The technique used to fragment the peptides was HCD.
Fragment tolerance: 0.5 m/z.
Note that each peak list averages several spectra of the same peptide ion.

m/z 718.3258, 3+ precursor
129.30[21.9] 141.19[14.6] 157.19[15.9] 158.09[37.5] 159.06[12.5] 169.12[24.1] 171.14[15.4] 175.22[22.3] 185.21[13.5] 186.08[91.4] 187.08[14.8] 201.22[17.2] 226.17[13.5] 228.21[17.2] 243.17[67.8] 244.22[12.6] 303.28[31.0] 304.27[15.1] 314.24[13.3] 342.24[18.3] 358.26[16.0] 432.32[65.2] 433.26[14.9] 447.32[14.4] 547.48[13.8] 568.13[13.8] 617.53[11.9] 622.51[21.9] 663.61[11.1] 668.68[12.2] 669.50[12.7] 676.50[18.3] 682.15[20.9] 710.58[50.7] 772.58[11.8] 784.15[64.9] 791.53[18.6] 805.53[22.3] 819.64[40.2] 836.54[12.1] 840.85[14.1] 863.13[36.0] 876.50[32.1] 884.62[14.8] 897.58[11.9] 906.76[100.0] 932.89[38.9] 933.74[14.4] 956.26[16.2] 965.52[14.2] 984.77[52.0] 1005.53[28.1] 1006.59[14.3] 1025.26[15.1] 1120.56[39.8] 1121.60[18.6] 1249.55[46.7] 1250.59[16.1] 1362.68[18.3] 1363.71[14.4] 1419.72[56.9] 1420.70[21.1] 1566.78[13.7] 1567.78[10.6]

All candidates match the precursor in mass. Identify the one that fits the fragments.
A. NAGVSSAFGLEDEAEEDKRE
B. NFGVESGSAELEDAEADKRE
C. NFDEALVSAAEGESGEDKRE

Option: A; peptide: NAGVSSAFGLEDEAEEDKRE. Match counts for b and y ions: 24 for A, 4 for B and 8 for C.

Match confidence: 0.99
Interpreted peaks:
  906.76 y16 2+
  186.08 b2
  243.17 b3
  432.32 y3
  784.15 y13 2+
  1419.72 y12
  984.77 y18 2+
  710.58 y12 2+
  1249.55 y10
  819.64 y14 2+
  1120.56 y9
  158.09 a2
  863.13 y15 2+
  876.50 y7
  1005.53 y8
  169.12 b2-NH3
  805.53 y6
  1420.70 y12 M+1
  682.15 y11 2+
  1121.60 y9 M+1
  791.53 b9
  342.24 b4
  676.50 y5
  1362.68 y11
  956.26 y17 2+
  1250.59 y10 M+1
  304.27 y2
  433.26 y3 M+1
  1363.71 y11 M+1
  1006.59 y8 M+1
  547.48 y4
  1566.78 y13
  226.17 b3-NH3
  314.24 a4
  669.50 b19 3+
  897.58 y16-H2O 2+
  1567.78 y13 M+1